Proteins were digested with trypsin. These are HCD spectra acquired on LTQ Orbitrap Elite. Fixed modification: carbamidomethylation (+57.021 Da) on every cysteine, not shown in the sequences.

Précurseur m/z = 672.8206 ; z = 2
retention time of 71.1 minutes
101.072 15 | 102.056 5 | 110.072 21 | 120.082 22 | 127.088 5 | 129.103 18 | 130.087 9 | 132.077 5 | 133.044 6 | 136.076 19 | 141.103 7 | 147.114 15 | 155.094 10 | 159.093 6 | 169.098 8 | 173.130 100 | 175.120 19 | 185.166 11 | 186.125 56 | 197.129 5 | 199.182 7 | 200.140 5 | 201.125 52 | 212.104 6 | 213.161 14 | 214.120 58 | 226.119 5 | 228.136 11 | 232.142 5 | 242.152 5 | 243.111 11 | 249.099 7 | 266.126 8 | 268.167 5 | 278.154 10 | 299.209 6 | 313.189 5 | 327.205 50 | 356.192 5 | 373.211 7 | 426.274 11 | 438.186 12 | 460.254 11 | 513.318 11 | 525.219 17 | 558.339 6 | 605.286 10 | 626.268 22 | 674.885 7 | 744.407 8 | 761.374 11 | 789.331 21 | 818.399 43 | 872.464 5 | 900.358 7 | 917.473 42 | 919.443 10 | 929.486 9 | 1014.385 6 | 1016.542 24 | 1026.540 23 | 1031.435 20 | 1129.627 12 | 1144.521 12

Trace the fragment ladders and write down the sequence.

The precursor ion (m/z 672.8206, charge 2+) has a neutral mass of 1343.627 Da.

y ions in order from the C-terminus, measured from water plus a proton (19.018):
y1 147.114: +128.096 = K
y2 278.154: +131.040 = M
y3 438.186: +160.032 = C(+57.02)
y4 525.219: +87.033 = S
y5 626.268: +101.049 = T
y6 789.331: +163.063 = Y
y8 1031.435: +242.104 = a gap consistent with N + Q
y9 1144.521: +113.086 = L/I
Gap between the last y ion and the whole peptide (MH+): 200.11 = a gap consistent with L/I + S, or T + V

Result: <200.11>L<242.104>YTSCMK, incomplete where a mass is shown. L = Leu or Ile.

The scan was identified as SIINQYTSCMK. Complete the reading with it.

The gap of 200.11 is SI, calculated 200.116.
The gap of 242.104 is NQ, calculated 242.102.
The whole peptide comes to 1343.621 Da, against 1343.627 measured.

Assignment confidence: very strong, 99%
What each peak is: 147.114 [y1] | 278.154 [y2] | 438.186 [y3] | 525.219 [y4] | 626.268 [y5] | 789.331 [y6] | 1031.435 [y8] | 1144.521 [y9] | 201.125 [b2] | 129.103 [y1-H2O] | 130.087 [y1-NH3] | 900.358 [y7-NH3] | 173.130 [a2] | 356.192 [internal INQ] | 101.072 [imm(Q)] | 133.044 [imm(C(cam))] | 136.076 [imm(Y)]
Apparently also in the isolation window: NVLVVGGVGNVCR (2+, m/z 671.87): 175.120 [y1] | 214.120 [b2] | 327.205 [b3] | 426.274 [b4] | 605.286 [y5] | 761.374 [y7] | 818.399 [y8] | 917.473 [y9] | 1016.542 [y10] | 1129.627 [y11]